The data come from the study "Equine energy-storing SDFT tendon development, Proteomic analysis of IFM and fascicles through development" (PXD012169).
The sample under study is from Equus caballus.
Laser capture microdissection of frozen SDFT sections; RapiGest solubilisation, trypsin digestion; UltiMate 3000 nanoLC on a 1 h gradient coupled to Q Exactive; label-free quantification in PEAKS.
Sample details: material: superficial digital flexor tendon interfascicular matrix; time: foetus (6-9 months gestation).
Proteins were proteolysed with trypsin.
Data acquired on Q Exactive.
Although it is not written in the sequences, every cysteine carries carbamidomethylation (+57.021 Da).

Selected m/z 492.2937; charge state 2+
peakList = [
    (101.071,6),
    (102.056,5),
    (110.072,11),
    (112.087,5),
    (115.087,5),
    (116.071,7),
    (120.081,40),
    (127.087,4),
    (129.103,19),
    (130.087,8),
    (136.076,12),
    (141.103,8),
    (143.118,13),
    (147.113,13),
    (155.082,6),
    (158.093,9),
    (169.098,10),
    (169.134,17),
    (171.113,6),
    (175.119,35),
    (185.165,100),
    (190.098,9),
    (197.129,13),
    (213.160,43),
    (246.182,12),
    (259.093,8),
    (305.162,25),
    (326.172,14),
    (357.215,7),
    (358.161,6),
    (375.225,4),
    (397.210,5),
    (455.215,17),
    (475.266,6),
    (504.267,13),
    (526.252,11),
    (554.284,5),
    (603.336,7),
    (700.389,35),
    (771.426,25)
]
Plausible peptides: {"VIAPVEEVK": "firm"}
Mods: none
Calculated monoisotopic mass: 982.5699 Da
Matched intensity: 65%
Bond coverage: 7 of 8
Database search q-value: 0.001
Peak labels:
mz,ion
102.056,immonium E
129.103,y1-H2O+
130.087,y1-NH3+
141.103,internal AP-CO
147.113,y1+
169.098,internal AP
169.134,internal PV-CO
185.165,a2+
197.129,internal PV
213.160,b2+
246.182,y2+
259.093,internal EE
326.172,internal PVE
357.215,y3-H2O+
358.161,internal VEE
375.225,y3+
397.210,internal APVE
455.215,internal PVEE
504.267,y4+
554.284,internal PVEEV
603.336,y5+
700.389,y6+
771.426,y7+